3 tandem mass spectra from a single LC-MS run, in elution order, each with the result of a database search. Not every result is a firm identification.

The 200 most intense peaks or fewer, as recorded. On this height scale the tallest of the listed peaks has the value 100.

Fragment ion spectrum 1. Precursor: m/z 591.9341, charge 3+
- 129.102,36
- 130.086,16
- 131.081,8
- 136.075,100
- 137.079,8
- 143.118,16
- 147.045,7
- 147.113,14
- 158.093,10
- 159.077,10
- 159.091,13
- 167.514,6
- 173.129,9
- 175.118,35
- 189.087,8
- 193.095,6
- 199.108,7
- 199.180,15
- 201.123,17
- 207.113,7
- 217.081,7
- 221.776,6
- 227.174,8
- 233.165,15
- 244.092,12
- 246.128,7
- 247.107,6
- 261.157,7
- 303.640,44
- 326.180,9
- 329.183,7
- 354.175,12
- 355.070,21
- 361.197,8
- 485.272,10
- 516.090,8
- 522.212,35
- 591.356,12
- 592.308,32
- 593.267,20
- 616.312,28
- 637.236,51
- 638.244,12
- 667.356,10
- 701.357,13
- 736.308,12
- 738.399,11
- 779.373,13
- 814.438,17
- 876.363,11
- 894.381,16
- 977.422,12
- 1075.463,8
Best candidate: no reliable match

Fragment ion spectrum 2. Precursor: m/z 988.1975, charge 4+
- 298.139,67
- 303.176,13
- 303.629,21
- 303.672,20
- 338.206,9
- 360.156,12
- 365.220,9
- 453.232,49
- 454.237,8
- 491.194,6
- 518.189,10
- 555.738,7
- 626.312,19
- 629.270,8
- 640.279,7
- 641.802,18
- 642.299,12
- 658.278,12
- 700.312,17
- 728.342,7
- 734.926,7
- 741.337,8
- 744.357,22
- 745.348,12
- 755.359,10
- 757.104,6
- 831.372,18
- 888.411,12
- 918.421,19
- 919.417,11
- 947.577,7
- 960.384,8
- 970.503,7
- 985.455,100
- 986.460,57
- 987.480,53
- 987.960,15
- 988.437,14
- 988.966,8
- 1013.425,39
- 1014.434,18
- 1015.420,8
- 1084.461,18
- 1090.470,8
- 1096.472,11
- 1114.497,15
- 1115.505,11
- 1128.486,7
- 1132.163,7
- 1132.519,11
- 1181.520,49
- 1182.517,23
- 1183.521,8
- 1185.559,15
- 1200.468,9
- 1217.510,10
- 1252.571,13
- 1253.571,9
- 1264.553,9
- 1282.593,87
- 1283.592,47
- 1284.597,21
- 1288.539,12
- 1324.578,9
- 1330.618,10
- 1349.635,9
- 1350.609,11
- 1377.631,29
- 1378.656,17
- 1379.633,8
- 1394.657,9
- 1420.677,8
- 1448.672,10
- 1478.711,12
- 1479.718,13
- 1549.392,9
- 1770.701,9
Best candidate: LEAEGEAMEDAAAPGDDRGGTQEPAPVPAEPFDNTTYK with an M+3 precursor 0.85; alternatively something unlisted 0.15
Formula: C167H252N44O65S
Calculated mass: 3945.7487 Da
Intensity explained: 48%
Protein's organism: Homo sapiens
Order taken from the database: L1-E6, M8-E9, D10-A12, P14-A25, P26-V27, N34-K38
Identified fragments: 985.455 is y8, 1282.593 is y11, 298.139 is int(EPA), 986.460 is y8 isotope, 1283.592 is y11 isotope, 1013.425 is b21-H2O++, 1284.597 is y11 2nd isotope, 626.312 is y5, 641.802 is y11++, 700.312 is b7, 1185.559 is y10, 1114.497 is y9, 1479.718 is y13 isotope, 642.299 is y11++ isotope, 1288.539 is b13, 1478.711 is y13, 888.411 is y7, 360.156 is int(PFD), 1115.505 is y9 isotope, 1096.472 is y9-H2O, 1217.510 is b12, 1324.578 is b27-NH3++, 365.220 is int(PAPV), 741.337 is y6, 629.270 is b6, 960.384 is b9

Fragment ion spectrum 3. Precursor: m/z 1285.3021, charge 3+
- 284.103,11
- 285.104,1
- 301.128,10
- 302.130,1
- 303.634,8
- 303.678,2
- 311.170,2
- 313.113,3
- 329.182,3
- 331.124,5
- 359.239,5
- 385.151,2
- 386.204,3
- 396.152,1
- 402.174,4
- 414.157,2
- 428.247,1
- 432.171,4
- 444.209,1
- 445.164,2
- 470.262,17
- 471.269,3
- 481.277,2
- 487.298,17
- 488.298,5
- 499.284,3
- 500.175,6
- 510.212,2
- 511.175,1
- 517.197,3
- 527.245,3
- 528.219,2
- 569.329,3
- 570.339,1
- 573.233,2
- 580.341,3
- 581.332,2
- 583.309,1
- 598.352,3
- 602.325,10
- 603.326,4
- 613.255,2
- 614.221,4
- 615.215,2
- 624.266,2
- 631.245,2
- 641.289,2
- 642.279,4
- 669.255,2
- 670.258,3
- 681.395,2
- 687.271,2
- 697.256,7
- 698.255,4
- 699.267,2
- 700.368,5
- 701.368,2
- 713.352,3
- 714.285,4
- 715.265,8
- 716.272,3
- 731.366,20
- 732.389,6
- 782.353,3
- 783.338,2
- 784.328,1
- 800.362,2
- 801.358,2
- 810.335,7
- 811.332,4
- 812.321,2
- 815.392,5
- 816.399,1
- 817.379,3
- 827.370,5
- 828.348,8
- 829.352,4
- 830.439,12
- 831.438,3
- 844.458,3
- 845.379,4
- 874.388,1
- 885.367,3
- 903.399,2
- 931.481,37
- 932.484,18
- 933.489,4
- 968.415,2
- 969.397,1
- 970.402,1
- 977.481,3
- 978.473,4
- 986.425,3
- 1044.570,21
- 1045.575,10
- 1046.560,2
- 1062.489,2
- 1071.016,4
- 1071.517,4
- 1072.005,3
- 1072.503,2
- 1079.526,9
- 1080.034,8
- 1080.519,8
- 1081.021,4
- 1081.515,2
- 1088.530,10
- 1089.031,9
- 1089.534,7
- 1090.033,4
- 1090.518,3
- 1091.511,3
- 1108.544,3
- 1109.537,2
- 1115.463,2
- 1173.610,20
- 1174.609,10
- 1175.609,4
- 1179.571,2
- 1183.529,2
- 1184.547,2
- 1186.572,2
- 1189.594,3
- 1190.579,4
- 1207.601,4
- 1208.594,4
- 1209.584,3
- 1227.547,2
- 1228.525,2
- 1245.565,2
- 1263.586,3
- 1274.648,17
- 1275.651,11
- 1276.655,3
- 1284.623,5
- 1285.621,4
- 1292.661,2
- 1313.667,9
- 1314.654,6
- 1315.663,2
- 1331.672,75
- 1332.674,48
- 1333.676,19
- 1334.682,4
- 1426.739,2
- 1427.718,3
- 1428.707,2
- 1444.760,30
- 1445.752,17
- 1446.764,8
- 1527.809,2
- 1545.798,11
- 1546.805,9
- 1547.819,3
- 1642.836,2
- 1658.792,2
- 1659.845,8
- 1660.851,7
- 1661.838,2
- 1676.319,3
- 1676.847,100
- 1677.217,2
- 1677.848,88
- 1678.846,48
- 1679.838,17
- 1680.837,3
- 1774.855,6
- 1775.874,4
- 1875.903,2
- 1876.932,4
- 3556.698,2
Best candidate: YRWTEYGLTFTEKWNTDNTLGTEITVEDQLAR with an M+3 precursor 0.85; alternatively something unlisted 0.15
Formula: C172H256N44O57
Calculated mass: 3849.8486 Da
Intensity explained: 52%
Protein's organism: Homo sapiens
Order taken from the database: Y1-K13, W14-N15, L30-R32
Identified fragments: 1331.672 is y12, 1332.674 is y12 isotope, 931.481 is y8, 1444.760 is y13, 1044.570 is y9, 1173.610 is y10, 731.366 is y6, 1333.676 is y12 2nd isotope, 932.484 is y8 isotope, 1445.752 is y13 isotope, 1274.648 is y11, 487.298 is y4, 470.262 is y4-NH3, 830.439 is y7, 1545.798 is y14, 1275.651 is y11 isotope, 301.128 is int(WN), 602.325 is y5, 1045.575 is y9 isotope, 1088.530 is y19++, 1174.609 is y10 isotope, 1313.667 is y12-H2O, 1546.805 is y14 isotope, 1089.031 is y19++ isotope, 1079.526 is y19-H2O++, 1080.034 is y19-H2O++ isotope, 1446.764 is y13 2nd isotope, 1659.845 is y15, 1089.534 is y19++ 2nd isotope, 1660.851 is y15 isotope, 1314.654 is y12-NH3, 1774.855 is y16, 359.239 is y3, 331.124 is int(NTD), 488.298 is y4 isotope, 933.489 is y8 2nd isotope, 603.326 is y5 isotope, 402.174 is int(WNT), 1175.609 is y10 2nd isotope, 1090.033 is y19++ 3rd isotope, 432.171 is int(TDNT), 1334.682 is y12 3rd isotope, 1276.655 is y11 2nd isotope, 1547.819 is y14 2nd isotope, 831.438 is y7 isotope, 313.113 is int(NTD-H2O), 1427.718 is y13-NH3, 329.182 is int(NTL), 713.352 is y6-H2O, 386.204 is int(NTLG), 471.269 is y4-NH3 isotope, 1875.903 is y17, 1315.663 is y12-NH3 isotope, 1426.739 is y13-H2O, 1527.809 is y14-H2O, 1658.792 is b13-NH3, 1642.836 is y15-NH3, 445.164 is int(NTDN), 311.170 is int(NTL-H2O), 444.209 is int(DNTL), 302.130 is int(WN) isotope

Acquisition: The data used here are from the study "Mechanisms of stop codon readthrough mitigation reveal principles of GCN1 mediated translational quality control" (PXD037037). Species listed for the study: Caenorhabditis elegans and Homo sapiens. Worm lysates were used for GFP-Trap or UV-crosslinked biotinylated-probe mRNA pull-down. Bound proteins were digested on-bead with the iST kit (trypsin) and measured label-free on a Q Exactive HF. Proteins were proteolysed with trypsin. The instrument was Q Exactive HF, and the fragmentation method was HCD.